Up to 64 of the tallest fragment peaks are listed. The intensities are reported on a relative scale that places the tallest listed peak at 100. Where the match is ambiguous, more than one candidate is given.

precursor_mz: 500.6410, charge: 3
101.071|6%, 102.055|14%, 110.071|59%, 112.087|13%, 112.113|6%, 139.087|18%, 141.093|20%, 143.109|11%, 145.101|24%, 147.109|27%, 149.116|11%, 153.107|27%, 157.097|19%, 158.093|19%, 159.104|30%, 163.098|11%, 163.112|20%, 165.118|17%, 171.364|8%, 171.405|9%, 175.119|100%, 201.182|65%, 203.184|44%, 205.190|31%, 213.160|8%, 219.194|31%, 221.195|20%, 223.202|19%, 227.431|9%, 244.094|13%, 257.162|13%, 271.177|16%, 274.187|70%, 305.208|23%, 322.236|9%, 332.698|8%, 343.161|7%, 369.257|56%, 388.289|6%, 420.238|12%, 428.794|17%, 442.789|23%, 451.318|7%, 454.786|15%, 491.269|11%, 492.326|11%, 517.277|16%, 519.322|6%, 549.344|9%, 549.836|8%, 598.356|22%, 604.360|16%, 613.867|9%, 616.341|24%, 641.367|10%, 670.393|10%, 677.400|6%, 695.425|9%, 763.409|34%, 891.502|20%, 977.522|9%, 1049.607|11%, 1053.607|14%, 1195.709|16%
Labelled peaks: 102.055 E immonium, 112.087 R-NH3 immonium, 158.093 y1-NH3, 175.119 y1, 257.162 y2-NH3, 274.187 y2, 343.161 internal-VNE, 369.257 b1 2+, 442.789 b2 2+, 492.326 b3 2+, 517.277 y4, 549.344 b4 2+, 613.867 b5 2+, 616.341 y5, 763.409 y6
Candidate: [iTRAQ8plex]-K[iTRAQ8plex]FVNEVR - 0.99
PTMs: an iTRAQ 8-plex tag on the N-terminus and an iTRAQ 8-plex tag on K1; Monoisotopic mass: 1498.9081 Da; Explained intensity: 33%; Cleavages seen: 6 of 6

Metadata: The biological material was derived from Capra hircus. Experimental condition: strain: Anhui white goat; material: ovary; itraq mix: prepubertal and pubertal ovaries. Digestion protease: trypsin. Instrument for these spectra: Q Exactive HF.